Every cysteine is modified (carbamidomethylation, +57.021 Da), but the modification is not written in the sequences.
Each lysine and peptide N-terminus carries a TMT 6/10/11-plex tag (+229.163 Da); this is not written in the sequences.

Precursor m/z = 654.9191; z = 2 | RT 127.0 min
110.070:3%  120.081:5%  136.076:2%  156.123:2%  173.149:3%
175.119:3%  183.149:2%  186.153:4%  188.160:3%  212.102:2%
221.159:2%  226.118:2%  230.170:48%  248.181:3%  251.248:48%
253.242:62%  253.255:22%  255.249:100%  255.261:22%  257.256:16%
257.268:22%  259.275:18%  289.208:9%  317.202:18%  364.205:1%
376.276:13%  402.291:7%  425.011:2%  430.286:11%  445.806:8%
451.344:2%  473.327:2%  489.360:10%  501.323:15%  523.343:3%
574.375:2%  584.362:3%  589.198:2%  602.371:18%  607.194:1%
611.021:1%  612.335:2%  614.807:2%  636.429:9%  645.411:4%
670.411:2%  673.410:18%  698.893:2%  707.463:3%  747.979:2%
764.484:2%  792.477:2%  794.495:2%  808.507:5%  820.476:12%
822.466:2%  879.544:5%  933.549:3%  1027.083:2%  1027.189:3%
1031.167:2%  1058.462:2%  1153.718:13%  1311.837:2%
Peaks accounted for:
ion	m/z
immonium F	120.081
intact tag	230.170
a1	289.208
b1	317.202
y1	376.276
a2	402.291
b2	430.286
a3	473.327
y2	489.360
b3	501.323
a4	574.375
b4-H2O	584.362
b4	602.371
y3	636.429
a5	645.411
b5	673.410
y4	707.463
a6	792.477
y5	808.507
b6	820.476
y6	879.544
b7	933.549
Best match: SLATAFLK - 99%
Elemental formula: C56[13C]8H107N11[15N]2O15
Calculated monoisotopic mass: 1307.8219 Da
Precursor mass error: +1.4 ppm
Explained intensity: 35%
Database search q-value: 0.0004
Taxon: Cyprinodon variegatus
Precursor neutral mass: 1307.824 Da
Stretches of unproven order: none

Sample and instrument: The material is from Cyprinodon variegatus. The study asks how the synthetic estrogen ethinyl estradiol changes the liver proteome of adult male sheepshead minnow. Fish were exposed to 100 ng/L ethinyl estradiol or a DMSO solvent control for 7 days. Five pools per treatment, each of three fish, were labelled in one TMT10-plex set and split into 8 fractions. Sample conditions: run type: fraction series; material: liver; sex: male; TMT mix: 5 ethinyl estradiol 100 ng/L pools and 5 solvent control (DMSO) pools; time: 7 days exposure. Digestion of the proteins employed trypsin. MS/MS acquired on LTQ Orbitrap Elite.